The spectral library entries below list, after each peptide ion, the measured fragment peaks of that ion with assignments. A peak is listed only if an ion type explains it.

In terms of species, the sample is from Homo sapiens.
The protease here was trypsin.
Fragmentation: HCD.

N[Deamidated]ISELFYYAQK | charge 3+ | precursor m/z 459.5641
120.081: 799 "imm(F)";
129.103: 56 "y1-H2O";
130.087: 36 "y1-NH3";
136.076: 999 "imm(Y)";
147.113: 101 "y1";
189.087: 149 "int(SE-CO)";
199.072: 30 "int(SE-H2O)";
200.104: 34 "int(AQ)";
201.124: 900 "a2";
217.082: 393 "int(SE)";
229.119: 238 "b2";
233.165: 43 "int(LF-CO)";
235.108: 40 "int(YA)";
255.140: 89 "y4 2+";
257.162: 61 "y2-H2O";
258.145: 122 "y2-NH3";
261.159: 24 "int(LF)";
275.172: 99 "y2";
283.145: 48 "int(FY-CO)";
298.141: 49 "b3-H2O";
299.140: 103 "int(YY-CO)";
311.140: 27 "int(FY)";
312.156: 68 "int(ISE-H2O)";
316.150: 41 "b3";
327.136: 51 "int(YY)";
330.167: 261 "int(ISE)";
336.672: 136 "y5 2+";
346.209: 386 "y3";
363.167: 45 "int(YAQ)";
398.173: 29 "int(YYA)";
410.207: 34 "y6 2+";
427.183: 218 "b4-H2O";
445.194: 242 "b4";
466.750: 24 "y7 2+";
477.235: 37 "int(SELF)";
509.274: 737 "y4";
530.284: 61 "a5";
540.270: 52 "b5-H2O";
558.279: 192 "b5";
655.310: 25 "y5-NH3";
672.337: 691 "y5";
677.352: 31 "a6";
687.337: 33 "b6-H2O";
705.348: 82 "b6";
819.406: 292 "y6";
932.490: 159 "y7"
Posterior probability: 99%